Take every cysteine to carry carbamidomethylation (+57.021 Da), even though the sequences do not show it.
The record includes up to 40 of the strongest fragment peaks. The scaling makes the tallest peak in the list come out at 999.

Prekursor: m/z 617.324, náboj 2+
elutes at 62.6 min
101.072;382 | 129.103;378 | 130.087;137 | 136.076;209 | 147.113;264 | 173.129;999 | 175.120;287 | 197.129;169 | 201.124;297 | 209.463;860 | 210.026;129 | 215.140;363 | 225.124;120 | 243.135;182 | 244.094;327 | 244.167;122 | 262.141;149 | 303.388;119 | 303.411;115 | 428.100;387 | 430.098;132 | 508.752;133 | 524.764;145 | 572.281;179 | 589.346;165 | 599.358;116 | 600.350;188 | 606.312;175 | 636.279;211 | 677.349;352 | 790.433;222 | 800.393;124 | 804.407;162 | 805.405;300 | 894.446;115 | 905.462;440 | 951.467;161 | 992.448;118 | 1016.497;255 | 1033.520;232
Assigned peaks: 147.113 [y1+] | 262.141 [y2+] | 606.312 [y5+] | 677.349 [y6+] | 790.433 [y7+] | 905.462 [y8+] | 1033.520 [y9+] | 201.124 [b2+] | 129.103 [y1-H2O+] | 130.087 [y1-NH3+] | 1016.497 [y9-NH3+] | 508.752 [y9-NH3++] | 173.129 [a2+] | 101.072 [Q immonium]
Putative peptide: SLQDLASKEDK, probability 0.99
Modifications: none
Chemical formula: C51H88N14O21
Theoretical neutral mass: 1232.6248 Da
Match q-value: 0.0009
Species: Drosophila melanogaster
Observed mass: 1232.633 Da

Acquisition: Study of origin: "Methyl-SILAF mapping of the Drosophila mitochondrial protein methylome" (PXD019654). Organism: Drosophila melanogaster. Peptides were produced with trypsin as the protease. These are HCD spectra.